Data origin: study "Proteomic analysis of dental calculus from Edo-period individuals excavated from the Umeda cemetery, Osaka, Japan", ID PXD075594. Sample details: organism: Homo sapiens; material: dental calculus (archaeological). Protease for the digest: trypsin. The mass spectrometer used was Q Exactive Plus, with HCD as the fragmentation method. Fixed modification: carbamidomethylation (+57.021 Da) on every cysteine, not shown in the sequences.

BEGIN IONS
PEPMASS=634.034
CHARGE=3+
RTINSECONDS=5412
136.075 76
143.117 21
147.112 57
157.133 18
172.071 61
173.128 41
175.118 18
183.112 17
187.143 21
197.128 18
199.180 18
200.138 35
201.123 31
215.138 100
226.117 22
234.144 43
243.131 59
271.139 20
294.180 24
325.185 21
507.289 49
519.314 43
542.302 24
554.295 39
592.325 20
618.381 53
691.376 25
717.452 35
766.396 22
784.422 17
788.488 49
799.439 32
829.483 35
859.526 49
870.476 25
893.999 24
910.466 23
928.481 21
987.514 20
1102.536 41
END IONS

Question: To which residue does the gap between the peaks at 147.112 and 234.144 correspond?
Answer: gap=87.032; residue=serine (S); residue mass=87.032

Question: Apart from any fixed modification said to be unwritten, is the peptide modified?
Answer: None to report.

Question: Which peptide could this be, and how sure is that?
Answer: {"LEAARKDGSIAAVVTALSK": 0.99}

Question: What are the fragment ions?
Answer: 147.112 [y1] | 201.123 [y4-NH3++] | 215.138 [a2] | 234.144 [y2] | 243.131 [b2] | 519.314 [y5] | 592.325 [b12++] | 618.381 [y6] | 717.452 [y7] | 784.422 [b7] | 788.488 [y8] | 829.483 [y17++] | 859.526 [y9] | 893.999 [y18++] | 910.466 [b9-H2O] | 928.481 [b9]

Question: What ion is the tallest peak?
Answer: At m/z 215.138: a2, corresponding to the first 2 residues (LE), charge 1+, minus CO.

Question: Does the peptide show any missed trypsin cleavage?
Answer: The count is 2, after R5 and K6.

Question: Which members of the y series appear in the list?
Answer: y1, y2, y5, y6, y7, y8, y9, y17 and y18.

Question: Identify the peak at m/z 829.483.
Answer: mz=829.483; ion=y17++; description=the last 17 residues (AARKDGSIAAVVTALSK), charge 2+